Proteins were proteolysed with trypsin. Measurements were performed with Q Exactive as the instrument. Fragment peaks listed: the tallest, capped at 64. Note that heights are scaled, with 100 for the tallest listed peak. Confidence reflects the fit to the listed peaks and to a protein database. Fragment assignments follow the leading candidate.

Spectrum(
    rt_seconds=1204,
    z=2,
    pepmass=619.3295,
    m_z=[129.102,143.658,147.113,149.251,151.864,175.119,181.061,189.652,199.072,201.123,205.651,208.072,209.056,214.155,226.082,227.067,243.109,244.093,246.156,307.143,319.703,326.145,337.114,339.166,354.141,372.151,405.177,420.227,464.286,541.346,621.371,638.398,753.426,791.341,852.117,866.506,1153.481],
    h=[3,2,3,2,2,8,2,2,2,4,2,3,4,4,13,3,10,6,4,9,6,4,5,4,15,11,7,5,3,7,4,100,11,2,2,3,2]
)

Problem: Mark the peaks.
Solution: y1 (175.12) | y2 (246.16) | y5 (541.35) | y6 (638.40) | y6++ (319.70) | y7 (753.43) | y8 (866.51) | b2 (244.09) | b3 (372.15) | y6-NH3 (621.37) | b2-H2O (226.08) | b2-NH3 (227.07) | b3-H2O (354.14) | internal NQ (243.11) | internal PPVVA (464.29)

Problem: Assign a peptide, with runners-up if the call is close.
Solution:
1. ENQIDPPVVAR, probability 0.99